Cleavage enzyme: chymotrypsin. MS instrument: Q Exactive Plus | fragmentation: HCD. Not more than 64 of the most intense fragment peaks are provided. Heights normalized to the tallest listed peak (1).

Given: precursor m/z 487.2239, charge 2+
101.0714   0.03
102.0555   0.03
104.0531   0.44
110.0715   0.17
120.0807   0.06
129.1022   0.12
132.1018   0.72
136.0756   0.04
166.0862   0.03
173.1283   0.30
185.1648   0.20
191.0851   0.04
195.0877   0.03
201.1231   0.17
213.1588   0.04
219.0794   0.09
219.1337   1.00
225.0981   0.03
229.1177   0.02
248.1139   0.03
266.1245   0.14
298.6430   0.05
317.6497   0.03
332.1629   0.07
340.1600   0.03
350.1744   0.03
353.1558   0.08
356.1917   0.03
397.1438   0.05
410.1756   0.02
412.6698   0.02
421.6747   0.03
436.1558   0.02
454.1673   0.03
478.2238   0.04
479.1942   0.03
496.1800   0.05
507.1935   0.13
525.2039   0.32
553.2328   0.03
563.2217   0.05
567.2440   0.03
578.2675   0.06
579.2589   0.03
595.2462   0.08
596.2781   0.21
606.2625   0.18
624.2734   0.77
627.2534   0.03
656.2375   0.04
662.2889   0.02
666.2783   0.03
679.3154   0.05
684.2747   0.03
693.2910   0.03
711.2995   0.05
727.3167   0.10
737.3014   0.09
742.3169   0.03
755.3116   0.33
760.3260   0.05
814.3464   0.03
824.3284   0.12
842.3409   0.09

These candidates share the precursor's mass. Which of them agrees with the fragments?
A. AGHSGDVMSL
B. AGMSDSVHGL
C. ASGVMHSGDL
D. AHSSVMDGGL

Final answer: A, AGHSGDVMSL. How many b and y ions does each candidate match? 11 for A, 3 for B, 4 for C and 3 for D.

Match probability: 0.99
Interpreted peaks: {"132.1018": "y1+", "219.1337": "y2+", "350.1744": "y3+", "266.1245": "b3+", "353.1558": "b4+", "410.1756": "b5+", "525.2039": "b6+", "624.2734": "b7+", "755.3116": "b8+", "842.3409": "b9+", "421.6747": "b9++", "201.1231": "y2-H2O+", "332.1629": "y3-H2O+", "248.1139": "b3-H2O+", "507.1935": "b6-H2O+", "606.2625": "b7-H2O+", "737.3014": "b8-H2O+", "824.3284": "b9-H2O+", "412.6698": "b9-H2O++", "101.0714": "a2+", "596.2781": "a7+", "727.3167": "a8+", "814.3464": "a9+", "478.2238": "p-H2O++", "191.0851": "int(MS-CO)", "195.0877": "int(GH)", "219.0794": "int(MS)", "225.0981": "int(HS)", "397.1438": "int(HSGD)", "104.0531": "M immonium", "110.0715": "H immonium"}